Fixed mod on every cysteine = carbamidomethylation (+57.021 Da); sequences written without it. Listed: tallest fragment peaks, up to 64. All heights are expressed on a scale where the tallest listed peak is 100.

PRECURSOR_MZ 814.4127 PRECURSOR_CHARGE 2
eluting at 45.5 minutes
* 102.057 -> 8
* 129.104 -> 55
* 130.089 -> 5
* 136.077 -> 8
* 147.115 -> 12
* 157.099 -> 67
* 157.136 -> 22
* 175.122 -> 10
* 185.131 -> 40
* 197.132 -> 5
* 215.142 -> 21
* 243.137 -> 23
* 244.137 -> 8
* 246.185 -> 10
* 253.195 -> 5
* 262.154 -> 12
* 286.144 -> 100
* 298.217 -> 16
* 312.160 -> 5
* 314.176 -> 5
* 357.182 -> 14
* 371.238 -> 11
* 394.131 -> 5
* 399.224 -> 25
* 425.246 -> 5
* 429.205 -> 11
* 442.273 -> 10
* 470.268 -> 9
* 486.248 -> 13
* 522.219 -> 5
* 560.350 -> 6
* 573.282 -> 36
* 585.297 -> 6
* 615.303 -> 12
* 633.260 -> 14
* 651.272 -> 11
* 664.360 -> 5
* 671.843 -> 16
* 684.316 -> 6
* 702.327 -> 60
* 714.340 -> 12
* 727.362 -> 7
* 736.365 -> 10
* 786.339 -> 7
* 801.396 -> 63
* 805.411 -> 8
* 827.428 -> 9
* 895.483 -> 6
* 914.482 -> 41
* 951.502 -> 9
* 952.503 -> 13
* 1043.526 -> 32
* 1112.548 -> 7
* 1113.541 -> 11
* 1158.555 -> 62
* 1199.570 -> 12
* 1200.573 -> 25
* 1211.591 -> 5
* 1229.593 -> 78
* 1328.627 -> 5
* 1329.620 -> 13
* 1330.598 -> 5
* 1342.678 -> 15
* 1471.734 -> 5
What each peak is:
102.057  immonium E
129.104  a2
157.099  b2
157.136  internal IA-CO
175.122  y1
185.131  internal IA
215.142  internal EI-CO
243.137  internal EI
262.154  y2
286.144  b3
314.176  internal EIA
429.205  internal EIAD
442.273  a5
470.268  b5
486.248  y4
573.282  y5
585.297  b6
615.303  y11²⁺
671.843  y12²⁺
684.316  y6-H2O
702.327  y6
714.340  b7
727.362  y13-H2O²⁺
736.365  y13²⁺
801.396  y7
805.411  prec-H2O²⁺
827.428  b8
914.482  y8
1043.526  y9
1158.555  y10
1211.591  b12-H2O
1342.678  y12
1471.734  y13
Proposed sequence: GVEIADELVESSHSR (prob. 99%)
Calculated mass: 1626.7849 Da | Cleavages seen: 12 of 14 | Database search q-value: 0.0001 | From protein: Aspartate carbamoyltransferase (pyrB, A0A1D2LD53) | Observed mass: 1626.811 Da

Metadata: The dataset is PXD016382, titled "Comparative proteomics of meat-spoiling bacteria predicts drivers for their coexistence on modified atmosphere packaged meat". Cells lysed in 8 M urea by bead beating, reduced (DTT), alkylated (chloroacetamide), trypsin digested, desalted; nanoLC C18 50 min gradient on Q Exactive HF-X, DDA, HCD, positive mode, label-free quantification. Proteins were digested with trypsin. How were the spectra acquired? On Q Exactive HF-X, using HCD.